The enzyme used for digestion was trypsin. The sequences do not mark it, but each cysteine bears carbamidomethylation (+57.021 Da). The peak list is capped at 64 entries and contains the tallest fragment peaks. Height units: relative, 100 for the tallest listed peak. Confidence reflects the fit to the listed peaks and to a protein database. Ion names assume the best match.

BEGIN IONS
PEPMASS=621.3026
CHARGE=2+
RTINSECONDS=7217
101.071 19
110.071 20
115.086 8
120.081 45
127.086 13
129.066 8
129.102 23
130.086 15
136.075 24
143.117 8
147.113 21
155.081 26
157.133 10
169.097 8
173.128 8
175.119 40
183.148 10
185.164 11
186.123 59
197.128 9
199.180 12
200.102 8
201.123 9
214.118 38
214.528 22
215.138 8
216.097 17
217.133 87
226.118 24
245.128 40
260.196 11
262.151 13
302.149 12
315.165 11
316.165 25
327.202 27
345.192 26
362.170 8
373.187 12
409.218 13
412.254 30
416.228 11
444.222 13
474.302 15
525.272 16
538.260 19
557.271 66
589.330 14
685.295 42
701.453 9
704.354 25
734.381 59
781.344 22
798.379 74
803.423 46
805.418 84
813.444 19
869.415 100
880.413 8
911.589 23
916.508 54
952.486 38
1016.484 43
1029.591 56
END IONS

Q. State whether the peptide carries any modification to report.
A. Yes. Modification entry: oxidation on M7.

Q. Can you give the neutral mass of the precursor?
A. 1240.591 Da; that is (m/z − 1.00728) times 2.

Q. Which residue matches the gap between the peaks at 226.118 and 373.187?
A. Gap: 147.069 | Match: phenylalanine (F) | Residue mass: 147.068

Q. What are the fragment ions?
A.
  175.119 y1 +R
  262.151 y2 +S
  409.218 y3 +F
  538.260 y4 +E
  685.295 y5 +M[+15.9949]
  798.379 y6 +L
  869.415 y7 +A
  1016.484 y8 +F
  557.271 y9²⁺ +P
  129.066 b2 +AG
  226.118 b3 +P
  373.187 b4 +F
  444.222 b5 +A
  734.381 y6-CH4SO
  805.418 y7-CH4SO
  952.486 y8-CH4SO
  525.272 y9-CH4SO²⁺
  101.071 a2
  345.192 a4
  416.228 a5
  302.149 int GPF
  316.165 int PFA
  120.081 imm(F)

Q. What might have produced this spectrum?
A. AGPFALM[+15.9949]EFSR
Match confidence: 0.99
Probable second peptide in the scan: NVLLVDDSIVR (2+), giving b2 214.118, b3 327.202, y4 474.302, y5 589.330, y6 704.354, y7 803.423, y8 916.508, y9 1029.591